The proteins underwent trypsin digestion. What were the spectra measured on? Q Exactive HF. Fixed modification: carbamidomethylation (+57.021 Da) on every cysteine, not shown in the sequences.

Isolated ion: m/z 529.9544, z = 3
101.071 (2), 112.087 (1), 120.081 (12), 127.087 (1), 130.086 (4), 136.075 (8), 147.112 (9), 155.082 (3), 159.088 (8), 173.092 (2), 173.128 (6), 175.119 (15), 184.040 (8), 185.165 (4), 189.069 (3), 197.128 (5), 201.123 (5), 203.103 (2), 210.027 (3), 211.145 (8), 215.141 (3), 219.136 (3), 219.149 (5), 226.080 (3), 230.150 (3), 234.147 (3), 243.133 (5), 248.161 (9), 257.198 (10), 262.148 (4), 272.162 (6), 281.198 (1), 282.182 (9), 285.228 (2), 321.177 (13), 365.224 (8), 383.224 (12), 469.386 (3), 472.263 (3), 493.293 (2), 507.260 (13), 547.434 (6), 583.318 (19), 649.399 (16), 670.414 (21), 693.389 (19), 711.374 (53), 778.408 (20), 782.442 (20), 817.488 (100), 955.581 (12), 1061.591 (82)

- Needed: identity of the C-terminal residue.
  It is lysine (K).

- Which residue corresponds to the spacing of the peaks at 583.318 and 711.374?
  The spacing of 128.056 matches glutamine (Q), whose residue mass is 128.059.

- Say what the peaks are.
  101.071 [Q immonium], 112.087 [R-NH3 immonium], 130.086 [y1-NH3], 147.112 [y1], 173.128 [a2], 201.123 [b2], 234.147 [y2], 272.162 [internal-SAL], 321.177 [y3], 507.260 [y4], 583.318 [b5], 711.374 [b6], 778.408 [y7]

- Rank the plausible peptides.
  SLRPEQVSALWSSK
Probability: 99%
Alternative assignments: -

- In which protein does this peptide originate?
  MIF4G domain-containing protein (CHLRE_12g524100v5, A0A2K3D496), residues 791 to 804.

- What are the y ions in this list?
  y1, y2, y3, y4 and y7.

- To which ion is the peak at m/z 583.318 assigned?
  What appears at m/z 583.318 is b5, namely the first 5 residues (SLRPE), charge 1+.

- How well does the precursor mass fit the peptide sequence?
  Error -0.2 ppm vs. calculated m/z 529.9545.